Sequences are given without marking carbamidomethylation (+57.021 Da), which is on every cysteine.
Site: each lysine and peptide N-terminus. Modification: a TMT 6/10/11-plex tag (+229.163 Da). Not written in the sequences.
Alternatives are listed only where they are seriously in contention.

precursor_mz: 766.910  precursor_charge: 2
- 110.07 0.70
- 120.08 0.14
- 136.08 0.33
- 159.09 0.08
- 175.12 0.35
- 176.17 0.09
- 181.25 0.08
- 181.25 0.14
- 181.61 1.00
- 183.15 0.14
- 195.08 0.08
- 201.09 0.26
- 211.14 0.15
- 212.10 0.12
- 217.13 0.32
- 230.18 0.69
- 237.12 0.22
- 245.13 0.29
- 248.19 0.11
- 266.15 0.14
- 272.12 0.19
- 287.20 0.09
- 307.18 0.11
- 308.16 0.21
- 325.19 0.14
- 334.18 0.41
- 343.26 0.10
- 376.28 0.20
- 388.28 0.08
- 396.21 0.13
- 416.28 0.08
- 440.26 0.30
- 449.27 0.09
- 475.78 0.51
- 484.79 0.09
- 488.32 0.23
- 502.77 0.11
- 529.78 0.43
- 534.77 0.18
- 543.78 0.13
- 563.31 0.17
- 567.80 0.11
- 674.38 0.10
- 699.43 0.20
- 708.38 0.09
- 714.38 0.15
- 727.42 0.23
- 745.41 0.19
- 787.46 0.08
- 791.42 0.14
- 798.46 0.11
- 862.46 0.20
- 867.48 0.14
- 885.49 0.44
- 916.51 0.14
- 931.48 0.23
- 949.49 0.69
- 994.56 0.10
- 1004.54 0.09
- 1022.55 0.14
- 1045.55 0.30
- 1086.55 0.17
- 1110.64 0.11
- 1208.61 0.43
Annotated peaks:
- imm(H), 110.07
- b7, 949.49
- b7-CH4SO, 885.49
- y3, 334.18
- b7-H2O, 931.48
- b5-CH4SO, 727.42
- y2, 237.12
- b6, 862.46
- b8-H2O(2+), 534.77
- b8, 1086.55
- b3, 563.31
- b8-CH4SO, 1022.55
- b5, 791.42
- imm(F), 120.08
- b8(2+), 543.78
- b6-CH4SO, 798.46
- a2, 388.28
- b2, 416.28
Peptide: SVM[+15.9949]IDASHLPFA
ID confidence: 99%
Monoisotopic mass: 1531.7908 Da
Intensity explained: 32%
Backbone bonds with an ion: 8 of 11
Protein: D-tagatose-1,6-bisphosphate aldolase subunit GatY (gatY, Q8X4R2)
Species: Escherichia coli
Neutral mass: 1531.805 Da
Termini: one end was not made by the enzyme
Stretches of unproven order: S1-V2, I4-D5, F11-A12

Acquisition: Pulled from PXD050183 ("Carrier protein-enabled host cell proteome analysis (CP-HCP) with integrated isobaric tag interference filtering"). Sample from Escherichia coli. Sample details: strain: DH5-alpha; material: cell lysate digest; medium: LB broth. The peptides result from digestion with trypsin. Fragment spectra were generated by HCD and measured on Orbitrap Fusion.